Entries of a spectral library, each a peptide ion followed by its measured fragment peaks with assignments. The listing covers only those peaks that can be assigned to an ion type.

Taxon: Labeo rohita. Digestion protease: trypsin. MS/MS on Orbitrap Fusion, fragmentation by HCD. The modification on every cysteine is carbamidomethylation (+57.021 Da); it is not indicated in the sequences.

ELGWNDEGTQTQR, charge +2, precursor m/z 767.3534
159.090	45	Imm-W
175.117	44	y1
215.137	47	a2
225.122	35	b2-H2O
404.224	20	y3
690.347	51	y6
819.389	41	y7
934.425	43	y8
1031.431	20	y9-NH3
1048.464	100	y9
1291.574	33	y11
ID confidence: 0.99